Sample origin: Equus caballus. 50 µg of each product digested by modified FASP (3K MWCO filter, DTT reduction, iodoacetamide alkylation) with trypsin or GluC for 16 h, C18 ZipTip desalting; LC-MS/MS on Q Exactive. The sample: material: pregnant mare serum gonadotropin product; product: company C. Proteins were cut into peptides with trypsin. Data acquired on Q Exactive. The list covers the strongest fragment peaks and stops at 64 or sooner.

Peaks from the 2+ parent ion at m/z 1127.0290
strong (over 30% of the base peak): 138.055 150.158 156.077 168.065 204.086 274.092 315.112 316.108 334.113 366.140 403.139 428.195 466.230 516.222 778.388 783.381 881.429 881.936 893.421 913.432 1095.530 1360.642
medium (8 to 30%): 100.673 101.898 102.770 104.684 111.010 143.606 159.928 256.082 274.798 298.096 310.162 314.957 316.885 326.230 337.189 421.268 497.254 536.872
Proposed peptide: LPGC[+57.0215]PPGVDPM[+15.9949]VSFPVALSC[+57.0215]H (prob. 0.70) or LPGC[+57.0215]PPGVDP[+15.9949]MVSFPVALSC[+57.0215]H (prob. 0.20)
Localization is not certain.
Identified fragments for the first candidate:
| m/z | ion |
|---|---|
| 913.432 | y17^2 |
| 156.077 | y1 |
| 466.230 | internal-PPGVD |
| 881.936 | y17-CH4SO^2 isotope |
| 403.139 | y3 |
| 428.195 | b4 |
| 783.381 | y7 |
| 893.421 | b9 |
| 316.108 | y2 |
| 1360.642 | y12 |
| 315.112 | internal-PGC[+57.0215] |
| 881.429 | y17-CH4SO^2 |
| 516.222 | y4 |
| 778.388 | b8 |
| 298.096 | y2-H2O |